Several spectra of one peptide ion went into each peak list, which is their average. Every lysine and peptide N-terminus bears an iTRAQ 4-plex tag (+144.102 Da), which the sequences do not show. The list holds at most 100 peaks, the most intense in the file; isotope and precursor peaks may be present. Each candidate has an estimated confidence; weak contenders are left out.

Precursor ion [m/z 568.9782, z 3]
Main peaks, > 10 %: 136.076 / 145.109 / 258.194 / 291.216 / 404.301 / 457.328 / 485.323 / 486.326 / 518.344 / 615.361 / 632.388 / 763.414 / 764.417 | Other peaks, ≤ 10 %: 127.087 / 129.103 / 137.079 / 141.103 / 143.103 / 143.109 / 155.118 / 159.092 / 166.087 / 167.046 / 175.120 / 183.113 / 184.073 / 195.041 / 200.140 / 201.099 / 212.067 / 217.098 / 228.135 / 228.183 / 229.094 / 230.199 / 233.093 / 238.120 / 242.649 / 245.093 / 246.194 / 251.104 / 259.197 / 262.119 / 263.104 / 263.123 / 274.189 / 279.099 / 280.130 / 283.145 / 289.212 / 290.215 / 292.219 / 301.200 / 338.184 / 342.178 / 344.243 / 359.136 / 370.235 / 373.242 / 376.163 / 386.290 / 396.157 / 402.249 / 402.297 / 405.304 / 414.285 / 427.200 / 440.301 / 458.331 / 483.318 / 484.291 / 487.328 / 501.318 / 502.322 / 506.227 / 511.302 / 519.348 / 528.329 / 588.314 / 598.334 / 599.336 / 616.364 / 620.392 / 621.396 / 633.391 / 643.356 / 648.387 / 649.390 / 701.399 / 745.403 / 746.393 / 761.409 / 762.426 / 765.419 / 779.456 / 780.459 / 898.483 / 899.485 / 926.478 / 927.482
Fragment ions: 291.216 = y1, 404.301 = y2, 518.344 = y3, 632.388 = y4, 779.456 = y5, 258.194 = b1, 485.323 = b3, 648.387 = b4, 763.414 = b5, 926.478 = b6, 274.189 = y1-NH3, 386.290 = y2-H2O, 501.318 = y3-NH3, 615.361 = y4-NH3, 762.426 = y5-NH3, 745.403 = b5-H2O, 746.393 = b5-NH3, 230.199 = a1, 344.243 = a2, 457.328 = a3, 620.392 = a4, 898.483 = a6, 200.140 = internal NL-CO, 201.099 = internal NN-CO, 228.135 = internal NL, 229.094 = internal NN, 251.104 = internal YD-CO, 262.119 = internal FN, 279.099 = internal YD, 342.178 = internal NNI, 376.163 = internal FNN, 506.227 = internal NLYD, 136.076 = imm. Y, 145.109 = tag ion, 137.079 = imm. Y isotope, 259.197 = b1 isotope, 263.123 = internal FN isotope, 292.219 = y1 isotope, 405.304 = y2 isotope, 458.331 = a3 isotope, 486.326 = b3 isotope, 487.328 = b3 2nd isotope, 502.322 = y3-NH3 isotope, 519.348 = y3 isotope, 616.364 = y4-NH3 isotope, 621.396 = a4 isotope, 633.391 = y4 isotope, 649.390 = b4 isotope, 764.417 = b5 isotope, 765.419 = b5 2nd isotope, 780.459 = y5 isotope, 899.485 = a6 isotope, 927.482 = b6 isotope
Likeliest peptide: INLYDYFNNIK (99%)
Chemical formula: C75[13C]6H121N17[15N]2O21
Calculated mass: 1703.9126 Da
Intensity explained: 85%

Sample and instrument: Organism(s): Plasmodium falciparum. The peptide ions were fragmented by HCD.